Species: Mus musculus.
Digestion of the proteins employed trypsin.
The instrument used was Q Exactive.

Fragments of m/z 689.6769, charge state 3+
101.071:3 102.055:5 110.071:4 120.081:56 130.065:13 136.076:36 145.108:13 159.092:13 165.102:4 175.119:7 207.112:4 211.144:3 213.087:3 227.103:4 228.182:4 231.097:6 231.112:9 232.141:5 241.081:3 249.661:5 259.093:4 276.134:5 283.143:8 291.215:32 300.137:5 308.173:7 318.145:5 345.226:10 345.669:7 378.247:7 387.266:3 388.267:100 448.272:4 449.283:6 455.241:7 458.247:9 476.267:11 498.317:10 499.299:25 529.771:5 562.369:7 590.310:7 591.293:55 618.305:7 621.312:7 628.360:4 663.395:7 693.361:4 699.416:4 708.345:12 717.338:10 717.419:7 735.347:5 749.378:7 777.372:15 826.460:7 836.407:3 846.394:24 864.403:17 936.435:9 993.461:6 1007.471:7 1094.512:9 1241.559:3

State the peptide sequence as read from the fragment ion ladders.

Precursor record: m/z 689.6769 | charge 3+ | neutral mass 2066.009 Da.

y series, read from the C-terminus, beginning at water plus a proton (19.018):
y1 291.215: +272.197 = K(+144.10)
y2 388.267: +97.052 = P
y4 663.395: +275.128 = possibly F + Q (order not shown)
y5 826.460: +163.065 = Y
Whole peptide (MH+) minus the last y ion: 1240.56 = a gap, not read here

b series | from N-terminus | start H+ (1.007):
b1 232.141: +231.134 = S with the terminal +144.10
b2 345.226: +113.085 = L/I
b3 476.267: +131.041 = M
b4 591.293: +115.026 = D
b5 777.372: +186.079 = W
b6 864.403: +87.031 = S
b? 1241.559: +377.156 = a gap, not read here

Partial sequence: (itraq4)-SLMDWS[377.156 Da]Y[275.128 Da]PK(itraq4). Mass does not tell L from I, so L stands for either.

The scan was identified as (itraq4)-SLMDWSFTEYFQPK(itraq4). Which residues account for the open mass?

377.156 = FTE (calculated 377.159)
275.128 = FQ (calculated 275.127)
Peptide mass: 2066.006 Da (calculated).

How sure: very high, 99%
Assigned peaks: 388.267: y2, 120.081: imm(F), 591.293: b4, 136.076: imm(Y), 291.215: y1, 499.299: y3-NH3, 846.394: b6-H2O, 864.403: b6, 777.372: b5, 159.092: imm(W), 145.108: whole tag, 476.267: b3, 498.317: y3-H2O, 345.226: b2, 1094.512: b8-H2O, 663.395: y4, 826.460: y5, 749.378: a5, 231.097: TE internal, 993.461: b7-H2O, 276.134: FQ internal, 102.055: imm(E), 232.141: b1, 448.272: a3, 213.087: TE-H2O internal, 1241.559: b9, 101.071: imm(Q), 836.407: a6